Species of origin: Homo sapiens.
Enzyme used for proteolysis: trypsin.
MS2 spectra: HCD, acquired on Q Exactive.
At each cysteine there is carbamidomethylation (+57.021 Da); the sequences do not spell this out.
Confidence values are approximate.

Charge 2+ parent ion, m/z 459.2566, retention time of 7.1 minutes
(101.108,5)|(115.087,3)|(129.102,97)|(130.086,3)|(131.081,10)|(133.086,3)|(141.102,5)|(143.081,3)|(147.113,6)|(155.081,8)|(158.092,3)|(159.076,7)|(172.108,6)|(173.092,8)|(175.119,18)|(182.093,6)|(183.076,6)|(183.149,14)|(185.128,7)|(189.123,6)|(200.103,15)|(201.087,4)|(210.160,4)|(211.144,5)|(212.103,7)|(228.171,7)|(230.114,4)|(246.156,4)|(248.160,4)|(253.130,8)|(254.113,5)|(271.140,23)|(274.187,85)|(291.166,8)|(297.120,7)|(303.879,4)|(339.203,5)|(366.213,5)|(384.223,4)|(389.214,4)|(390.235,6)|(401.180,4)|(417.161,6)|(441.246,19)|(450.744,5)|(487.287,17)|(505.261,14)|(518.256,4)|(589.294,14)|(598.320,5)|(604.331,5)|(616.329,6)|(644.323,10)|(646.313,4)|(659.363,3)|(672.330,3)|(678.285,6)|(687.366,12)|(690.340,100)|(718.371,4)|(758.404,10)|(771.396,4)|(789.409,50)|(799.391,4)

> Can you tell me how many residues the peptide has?
It has 8 residues.

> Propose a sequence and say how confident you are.
1) KVTAQ(deam)DVR (prob. 99%)

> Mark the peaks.
y6 (690.340); y2 (274.187); y7 (789.409); y1 (175.119); y5 (589.294); b6 (644.323); int TA (173.092); int TA-H2O (155.081); b2 (228.171); int TAQ(deam)D (417.161); a6 (616.329); a1 (101.108); b2-NH3 (211.144); parent-NH3^2 (450.744); b2-H2O (210.160); int AQ(deam) (201.087); y4 (518.256); y7-H2O (771.396); y3 (389.214); y1-NH3 (158.092); y6-H2O (672.330)

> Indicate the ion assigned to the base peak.
That peak, m/z 690.340, is y6: the last 6 residues (TAQDVR), charge 1+.